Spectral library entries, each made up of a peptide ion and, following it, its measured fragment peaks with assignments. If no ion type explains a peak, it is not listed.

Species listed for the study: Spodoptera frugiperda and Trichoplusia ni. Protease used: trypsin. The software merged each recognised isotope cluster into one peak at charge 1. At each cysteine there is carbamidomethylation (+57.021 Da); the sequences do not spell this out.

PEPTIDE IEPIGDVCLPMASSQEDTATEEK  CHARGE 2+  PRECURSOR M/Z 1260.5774
1523.653 : 100 y14
383.193 : 76 PIGD internal
183.149 : 36 PI-CO internal
482.261 : 22 PIGDV internal
1224.523 : 20 y11
243.134 : 20 b2
678.331 : 17 y6
211.144 : 16 PI internal
1137.491 : 15 y10
1295.565 : 14 y12
1796.780 : 14 y16
642.291 : 14 PIGDVC internal
1505.648 : 14 y14-H2O
506.246 : 12 y4
340.187 : 12 b3
1636.736 : 11 y15
268.166 : 10 PIG internal
793.354 : 9 y7
215.139 : 8 a2
577.281 : 8 y5
922.397 : 7 y8
884.420 : 7 b8
276.155 : 6 y2
724.385 : 6 b7
147.113 : 6 y1
129.102 : 5 y1-H2O
286.140 : 5 IGD internal
258.145 : 5 y2-H2O
387.186 : 5 y3-H2O
2067.894 : 4 y19
997.501 : 4 b9
1895.832 : 4 y17
274.122 : 4 CL internal
272.124 : 4 GDV internal
432.154 : 4 GDVC internal
405.198 : 4 y3
1050.449 : 3 y9
246.127 : 3 CL-CO internal
130.086 : 3 y1-NH3
373.191 : 3 VCL internal
133.043 : 3 imm. C(cam)
Posterior probability: 0.99

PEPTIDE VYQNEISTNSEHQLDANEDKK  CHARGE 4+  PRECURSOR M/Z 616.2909
136.076 : 100 imm. Y
129.102 : 72 y1-H2O
235.144 : 51 a2
1715.782 : 51 y15
110.072 : 46 imm. H
147.113 : 37 y1
275.208 : 35 y2
244.093 : 24 NE internal
634.282 : 23 b5
1697.759 : 19 y15-H2O
130.086 : 19 y1-NH3
704.358 : 19 y6
226.083 : 18 NE-H2O internal
819.383 : 17 y7
1527.702 : 17 y13
263.139 : 17 b2
1628.751 : 16 y14
292.129 : 16 YQ internal
932.466 : 15 y8
216.098 : 13 TN internal
1828.864 : 12 y16
372.151 : 11 QNE internal
243.109 : 11 QN internal
1197.583 : 10 y10
1043.506 : 10 y9-NH3
1413.662 : 10 y12
1510.676 : 9 y13-NH3
1060.529 : 9 y9
354.141 : 8 SEH internal
244.130 : 8 DK internal
390.236 : 8 y3
1610.734 : 7 y14-H2O
505.240 : 7 b4
Posterior probability: 0.99

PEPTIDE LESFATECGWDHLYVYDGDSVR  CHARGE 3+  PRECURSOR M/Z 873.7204
215.139 : 100 a2
1073.490 : 91 y9
243.134 : 82 b2
533.268 : 80 y5
811.359 : 58 y7
361.220 : 50 y3
910.427 : 43 y8
120.081 : 39 imm. F
207.113 : 37 SF-CO internal
1323.634 : 35 y11
1186.573 : 34 y10
2071.882 : 31 y17
175.119 : 30 y1
2377.027 : 28 y20
2142.926 : 28 y18
1438.654 : 24 y12
312.155 : 24 b3-H2O
110.072 : 23 imm. H
330.168 : 23 b3
235.107 : 22 SF internal
1841.791 : 20 y15
1681.756 : 19 y14
648.295 : 19 y6
136.076 : 16 imm. Y
1970.838 : 13 y16
199.071 : 12 ES-H2O internal
306.145 : 12 SFA internal
217.082 : 11 ES internal
133.043 : 10 imm. C(cam)
Posterior probability: 0.99

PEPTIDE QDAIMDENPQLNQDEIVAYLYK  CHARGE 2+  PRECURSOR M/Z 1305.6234
315.130 : 100 b3
1355.670 : 66 y11
1693.878 : 64 y14
310.176 : 54 y2
244.093 : 50 b2
411.188 : 50 b4-NH3
586.325 : 38 y4
657.370 : 36 y5
423.260 : 34 y3
428.215 : 31 b4
226.118 : 30 PQ internal
147.113 : 26 y1
756.427 : 26 y6
696.329 : 21 PQLNQD internal
1096.548 : 20 y9-NH3
129.103 : 18 y1-H2O
136.076 : 18 imm. Y
297.120 : 17 b3-H2O
300.155 : 17 DAI internal
453.244 : 14 NPQL internal
410.204 : 14 b4-H2O
998.561 : 13 y8
1241.639 : 13 y10
226.083 : 13 b2-H2O
298.102 : 13 b3-NH3
542.227 : 13 b5-NH3
900.346 : 12 b8-NH3
656.274 : 12 b6-H2O
339.202 : 12 PQL internal
348.192 : 11 AYL internal
130.086 : 11 y1-NH3
359.119 : 11 DEN internal
400.218 : 10 a4
247.075 : 10 MD internal
277.154 : 10 YL internal
1468.780 : 10 y12
657.258 : 10 b6-NH3
376.116 : 9 MDE internal
869.518 : 9 y7
Posterior probability: 0.99

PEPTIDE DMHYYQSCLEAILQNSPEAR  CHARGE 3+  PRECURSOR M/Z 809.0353
914.469 : 100 y8
801.384 : 93 y7
673.326 : 79 y6
559.284 : 41 y5
838.317 : 41 b6
1085.379 : 40 b8
175.119 : 39 y1
246.158 : 38 y2
215.139 : 38 LE-CO internal
472.251 : 37 y4
784.359 : 35 y7-NH3
1327.505 : 34 b10
384.132 : 31 b3
547.197 : 29 b4
1198.463 : 28 b9
1027.555 : 28 y9
1067.368 : 24 b8-H2O
243.133 : 24 LE internal
1098.589 : 23 y10
710.257 : 21 b5
136.076 : 20 imm. Y
783.374 : 18 y7-H2O
242.150 : 18 LQ internal
110.071 : 17 imm. H
133.043 : 17 imm. C(cam)
925.341 : 16 b7
656.305 : 15 y6-NH3
314.169 : 14 LEA internal
455.225 : 14 y4-NH3
Posterior probability: 0.99

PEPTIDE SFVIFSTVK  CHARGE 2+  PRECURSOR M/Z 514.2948
207.113 : 100 a2
120.081 : 64 imm. F
235.108 : 41 b2
147.113 : 24 y1
581.330 : 21 y5
129.102 : 21 y1-H2O
185.165 : 20 VI-CO internal
694.414 : 18 y6
793.481 : 16 y7
130.086 : 13 y1-NH3
213.160 : 12 VI internal
246.181 : 11 y2
434.262 : 10 y4
261.160 : 9 IF internal
347.229 : 7 y3
233.165 : 6 IF-CO internal
334.176 : 6 b3
201.123 : 4 TV internal
217.098 : 4 b2-H2O
360.229 : 3 FVI internal
173.128 : 3 TV-CO internal
Posterior probability: 0.99